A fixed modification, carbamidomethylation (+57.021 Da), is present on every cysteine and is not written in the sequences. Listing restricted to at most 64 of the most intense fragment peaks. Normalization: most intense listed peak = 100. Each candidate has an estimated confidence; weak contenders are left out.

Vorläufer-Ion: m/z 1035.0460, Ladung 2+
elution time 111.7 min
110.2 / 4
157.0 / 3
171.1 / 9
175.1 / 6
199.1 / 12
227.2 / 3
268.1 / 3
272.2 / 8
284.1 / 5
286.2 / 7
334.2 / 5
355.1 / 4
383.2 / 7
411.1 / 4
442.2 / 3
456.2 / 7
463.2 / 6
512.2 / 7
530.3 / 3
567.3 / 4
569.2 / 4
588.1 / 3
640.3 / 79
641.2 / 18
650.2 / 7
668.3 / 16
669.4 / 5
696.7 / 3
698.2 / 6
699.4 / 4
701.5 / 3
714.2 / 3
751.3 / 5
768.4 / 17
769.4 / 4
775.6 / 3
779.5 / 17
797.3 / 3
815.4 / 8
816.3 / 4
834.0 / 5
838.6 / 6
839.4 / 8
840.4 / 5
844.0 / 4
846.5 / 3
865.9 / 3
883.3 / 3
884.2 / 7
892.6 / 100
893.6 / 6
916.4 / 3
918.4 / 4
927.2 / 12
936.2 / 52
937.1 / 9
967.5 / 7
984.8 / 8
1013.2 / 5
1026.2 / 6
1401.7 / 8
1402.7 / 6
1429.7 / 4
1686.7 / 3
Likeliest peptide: TPSPEGVFSSLQAKPSPSPR
ID confidence: probable
Modified residues: none | Monoisotopic mass: 2068.0589 Da | Explained intensity: 78% | Cleavages seen: 15 of 19 | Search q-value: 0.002
Peaks accounted for: 175.1 is y1+, 272.2 is y2+, 456.2 is y4+, 640.3 is y6+, 768.4 is y7+, 839.4 is y8+, 967.5 is y9+, 701.5 is y13++, 779.5 is y15++, 1686.7 is y16+, 844.0 is y16++, 892.6 is y17++, 936.2 is y18++, 984.8 is y19++, 199.1 is b2+, 286.2 is b3+, 383.2 is b4+, 512.2 is b5+, 569.2 is b6+, 668.3 is b7+, 815.4 is b8+, 1429.7 is b14+, 157.0 is y1-H2O+, 927.2 is y18-H2O++, 268.1 is b3-H2O+, 650.2 is b7-H2O+, 797.3 is b8-H2O+, 171.1 is a2+, 355.1 is a4+, 1026.2 is precursor-H2O++, 641.2 is y6+ iso1, 669.4 is b7+ iso1, 769.4 is y7+ iso1, 816.3 is b8+ iso1, 840.4 is y8+ iso1

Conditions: Protein cleavage by trypsin. Ion dissociation was performed by HCD. Fragment tolerance: 0.5 m/z.